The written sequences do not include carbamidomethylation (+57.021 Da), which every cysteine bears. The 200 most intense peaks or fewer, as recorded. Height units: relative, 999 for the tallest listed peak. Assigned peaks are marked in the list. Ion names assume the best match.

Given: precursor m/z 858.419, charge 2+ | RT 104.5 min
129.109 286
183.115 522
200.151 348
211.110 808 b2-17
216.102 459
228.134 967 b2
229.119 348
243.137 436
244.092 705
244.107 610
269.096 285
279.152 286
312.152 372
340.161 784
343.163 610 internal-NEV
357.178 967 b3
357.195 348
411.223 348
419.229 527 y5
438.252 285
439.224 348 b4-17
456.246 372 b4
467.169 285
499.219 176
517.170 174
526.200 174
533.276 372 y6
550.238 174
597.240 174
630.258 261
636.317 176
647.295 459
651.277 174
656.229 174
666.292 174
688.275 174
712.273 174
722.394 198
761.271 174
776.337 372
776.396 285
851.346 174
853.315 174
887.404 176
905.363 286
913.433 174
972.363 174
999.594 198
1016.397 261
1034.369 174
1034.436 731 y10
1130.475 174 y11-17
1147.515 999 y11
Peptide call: LNEVILEEENNGGGTK 90%
Chemical formula: C71H118N20O29
Cleavages seen: 7 of 15
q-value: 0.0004
Residues whose order the peaks leave open: L1-N2, E7-N10, G12-K16

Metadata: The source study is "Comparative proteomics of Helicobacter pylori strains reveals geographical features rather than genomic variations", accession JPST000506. The protease used was trypsin.